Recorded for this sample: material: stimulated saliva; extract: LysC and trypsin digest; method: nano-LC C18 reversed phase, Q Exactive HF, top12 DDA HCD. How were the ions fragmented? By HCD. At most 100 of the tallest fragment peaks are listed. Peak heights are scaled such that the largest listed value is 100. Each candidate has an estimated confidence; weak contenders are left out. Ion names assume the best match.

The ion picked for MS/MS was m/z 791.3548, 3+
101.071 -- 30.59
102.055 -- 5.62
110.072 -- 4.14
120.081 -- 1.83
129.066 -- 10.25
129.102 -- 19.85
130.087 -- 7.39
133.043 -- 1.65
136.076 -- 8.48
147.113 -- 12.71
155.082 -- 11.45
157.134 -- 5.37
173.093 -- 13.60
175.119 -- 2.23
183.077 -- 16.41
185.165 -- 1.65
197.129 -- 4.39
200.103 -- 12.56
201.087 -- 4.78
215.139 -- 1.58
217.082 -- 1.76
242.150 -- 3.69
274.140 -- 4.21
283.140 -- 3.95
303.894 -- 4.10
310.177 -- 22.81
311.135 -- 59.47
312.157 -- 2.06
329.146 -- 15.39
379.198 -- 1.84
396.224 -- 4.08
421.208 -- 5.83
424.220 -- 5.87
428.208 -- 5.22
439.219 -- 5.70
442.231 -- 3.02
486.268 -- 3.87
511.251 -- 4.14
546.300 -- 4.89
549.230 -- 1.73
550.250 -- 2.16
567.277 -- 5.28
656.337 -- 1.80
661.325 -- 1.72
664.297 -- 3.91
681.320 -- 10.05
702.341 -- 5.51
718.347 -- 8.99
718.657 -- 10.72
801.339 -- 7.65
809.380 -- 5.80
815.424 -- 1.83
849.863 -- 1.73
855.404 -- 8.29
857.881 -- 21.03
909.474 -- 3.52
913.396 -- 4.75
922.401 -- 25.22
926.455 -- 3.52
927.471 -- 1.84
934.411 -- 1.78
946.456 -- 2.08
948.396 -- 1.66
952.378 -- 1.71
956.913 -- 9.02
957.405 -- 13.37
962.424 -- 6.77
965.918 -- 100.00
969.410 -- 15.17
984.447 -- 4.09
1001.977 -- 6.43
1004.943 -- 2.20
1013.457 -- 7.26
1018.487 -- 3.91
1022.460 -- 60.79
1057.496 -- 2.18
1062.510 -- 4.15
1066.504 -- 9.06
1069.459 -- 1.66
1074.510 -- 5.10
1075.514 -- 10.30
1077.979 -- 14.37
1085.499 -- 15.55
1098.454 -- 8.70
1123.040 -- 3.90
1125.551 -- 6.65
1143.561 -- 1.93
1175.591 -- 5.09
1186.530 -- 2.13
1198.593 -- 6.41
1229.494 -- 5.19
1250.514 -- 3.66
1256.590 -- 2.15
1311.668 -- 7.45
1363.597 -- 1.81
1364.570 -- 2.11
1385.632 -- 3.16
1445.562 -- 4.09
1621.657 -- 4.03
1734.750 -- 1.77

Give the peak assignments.
101.071 (immonium Q); 102.055 (a1); 129.102 (y1-H2O); 130.087 (y1-NH3); 133.043 (immonium C(cam)); 136.076 (immonium Y); 147.113 (y1); 173.093 (a2); 183.077 (b2-H2O); 200.103 (int AQ); 201.087 (b2); 217.082 (int SE); 242.150 (int QL); 310.177 (y2); 311.135 (b3-H2O); 329.146 (b3); 421.208 (y3-H2O); 424.220 (b4-H2O); 439.219 (y3); 442.231 (b4); 486.268 (int SELR); 511.251 (b5-H2O); 550.250 (y4-NH3); 567.277 (y4); 664.297 (y5-NH3); 681.320 (y5); 801.339 (y12++); 809.380 (y6); 857.881 (y13++); 909.474 (b8-H2O); 913.396 (y14-H2O++); 922.401 (y14++); 952.378 (y7-NH3); 956.913 (y15-H2O++); 957.405 (y15-NH3++); 965.918 (y15++); 969.410 (y7); 1013.457 (y16-H2O++); 1022.460 (y16++); 1077.979 (y17-NH3++); 1098.454 (y8); 1125.551 (b10-H2O); 1143.561 (b10); 1186.530 (prec++); 1229.494 (y9); 1256.590 (b11-H2O); 1385.632 (b12-H2O); 1445.562 (y11)

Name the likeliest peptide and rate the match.
1. EAQLSELRSEMEC[Carbamidomethyl]QNQEYK [99%]

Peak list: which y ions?
y1, y2, y3, y4, y5, y6, y7, y8, y9, y11, y12, y13, y14, y15 and y16.

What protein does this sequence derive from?
Keratin, type I cytoskeletal 13 (KRT13, P13646), residues 371 to 389.

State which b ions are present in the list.
b2, b3, b4 and b10.

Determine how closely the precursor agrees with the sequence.
With a calculated m/z of 791.3546, the error comes to +0.2 ppm.